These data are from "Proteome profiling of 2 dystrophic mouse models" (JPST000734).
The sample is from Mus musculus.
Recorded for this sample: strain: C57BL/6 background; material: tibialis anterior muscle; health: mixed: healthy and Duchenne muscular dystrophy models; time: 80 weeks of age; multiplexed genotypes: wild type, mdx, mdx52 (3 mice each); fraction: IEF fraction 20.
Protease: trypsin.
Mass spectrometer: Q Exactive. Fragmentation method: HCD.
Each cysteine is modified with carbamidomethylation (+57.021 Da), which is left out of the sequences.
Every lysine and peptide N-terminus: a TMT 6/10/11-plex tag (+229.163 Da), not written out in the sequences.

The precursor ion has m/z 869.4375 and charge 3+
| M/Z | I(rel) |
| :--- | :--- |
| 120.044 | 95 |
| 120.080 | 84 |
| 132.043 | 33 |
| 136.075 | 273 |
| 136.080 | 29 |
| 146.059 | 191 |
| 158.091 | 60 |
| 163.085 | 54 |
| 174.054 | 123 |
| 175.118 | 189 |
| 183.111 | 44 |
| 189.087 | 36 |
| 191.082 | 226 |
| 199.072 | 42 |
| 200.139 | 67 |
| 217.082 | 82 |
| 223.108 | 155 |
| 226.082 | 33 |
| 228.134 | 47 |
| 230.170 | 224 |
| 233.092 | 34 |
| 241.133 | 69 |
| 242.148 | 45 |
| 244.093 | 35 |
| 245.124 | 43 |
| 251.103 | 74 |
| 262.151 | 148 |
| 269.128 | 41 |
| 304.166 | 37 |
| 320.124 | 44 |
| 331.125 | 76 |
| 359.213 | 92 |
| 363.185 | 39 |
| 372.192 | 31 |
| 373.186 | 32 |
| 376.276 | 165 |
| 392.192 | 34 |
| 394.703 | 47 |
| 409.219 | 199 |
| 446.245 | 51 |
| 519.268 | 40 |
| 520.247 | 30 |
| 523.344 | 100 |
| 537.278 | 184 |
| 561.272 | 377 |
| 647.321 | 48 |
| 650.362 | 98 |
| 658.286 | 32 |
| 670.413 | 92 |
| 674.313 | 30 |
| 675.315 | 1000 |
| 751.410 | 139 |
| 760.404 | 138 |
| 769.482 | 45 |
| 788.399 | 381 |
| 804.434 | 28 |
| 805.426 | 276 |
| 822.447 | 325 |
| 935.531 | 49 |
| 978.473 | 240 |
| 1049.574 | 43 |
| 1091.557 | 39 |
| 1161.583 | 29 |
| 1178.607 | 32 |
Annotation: y1 +R 175.118 | y2 +S 262.151 | y3 +F 409.219 | y4 +Q 537.278 | y5 +L 650.362 | y6 +T 751.410 | y7 +A 822.447 | y8 +I 935.531 | y9 +N 1049.574 | b1 +E 359.213 | b2 +S 446.245 | b3 +D 561.272 | b4 +N 675.315 | b5 +I 788.399 | b6 +W(kyn) 978.473 | b7 +I 1091.557 | y1-NH3 158.091 | y2-NH3 245.124 | y3-NH3 392.192 | y4-H2O 519.268 | y4-NH3 520.247 | y7-H2O 804.434 | y7-NH3 805.426 | b4-NH3 658.286 | a4 647.321 | a5 760.404 | int. SE-CO 189.087 | int. SE-H2O 199.072 | int. NI-CO 200.139 | int. SE 217.082 | int. SY-CO 223.108 | int. EN-H2O 226.082 | int. NI 228.134 | int. SY-H2O 233.092 | int. LQ 242.148 | int. EN 244.093 | int. SY 251.103 | int. IW(kyn) 304.166 | int. SEN 331.125 | Imm-F 120.080 | Imm-Y 136.075 | whole tag 230.170
Interpretation: ESDNIW(kyn)ISYSENIATLQFSR
Chance of being right: 90%
Other contenders: nothing close
Modifications: oxidation to kynurenine on W6 | Elemental formula: C112[13C]4H177N28[15N]O39 | Calculated monoisotopic mass: 2605.2863 Da | Backbone bonds with an ion: 16 of 19 | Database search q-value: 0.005 | Source protein: Titin (Ttn, A2ASS6) | Residues: 8423-8442 | Taxon: Mus musculus | Order taken from the database: S8-E11